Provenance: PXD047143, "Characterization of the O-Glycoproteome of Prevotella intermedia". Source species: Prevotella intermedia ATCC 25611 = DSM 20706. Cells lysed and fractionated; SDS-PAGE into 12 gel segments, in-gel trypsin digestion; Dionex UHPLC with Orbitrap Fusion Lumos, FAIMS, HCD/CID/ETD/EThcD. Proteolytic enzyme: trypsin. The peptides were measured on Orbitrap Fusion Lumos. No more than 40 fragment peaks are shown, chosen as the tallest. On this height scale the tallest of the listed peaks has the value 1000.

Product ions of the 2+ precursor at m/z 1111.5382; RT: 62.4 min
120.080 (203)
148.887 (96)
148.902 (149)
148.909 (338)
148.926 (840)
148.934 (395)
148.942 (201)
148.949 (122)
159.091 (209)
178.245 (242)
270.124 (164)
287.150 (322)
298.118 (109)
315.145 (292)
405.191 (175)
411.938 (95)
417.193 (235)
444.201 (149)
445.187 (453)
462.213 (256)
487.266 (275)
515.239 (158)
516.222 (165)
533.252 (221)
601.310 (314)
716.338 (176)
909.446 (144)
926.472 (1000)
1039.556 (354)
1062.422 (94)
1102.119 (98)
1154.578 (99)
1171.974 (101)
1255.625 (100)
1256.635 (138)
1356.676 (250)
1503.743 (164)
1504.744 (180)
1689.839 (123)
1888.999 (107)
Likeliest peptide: QWFAWFTTDIPIDNGPWK, very strong
Formula: C109H144N24O27
Calculated monoisotopic mass: 2221.0633 Da
Error: -0.6 ppm
Residues the ladder does not order: Q1-W2, P11-I12, G15-K18
Assigned peaks: 487.266 = y4, 601.310 = y5, 716.338 = y6, 926.472 = y8, 1039.556 = y9, 1154.578 = y10, 1255.625 = y11, 1356.676 = y12, 1503.743 = y13, 1689.839 = y14, 315.145 = b2, 462.213 = b3, 533.252 = b4, 909.446 = y8-NH3, 298.118 = b2-NH3, 444.201 = b3-H2O, 445.187 = b3-NH3, 515.239 = b4-H2O, 516.222 = b4-NH3, 287.150 = a2, 405.191 = internal-WFA, 120.080 = imm. F, 159.091 = imm. W, 1256.635 = y11 13C, 1504.744 = y13 13C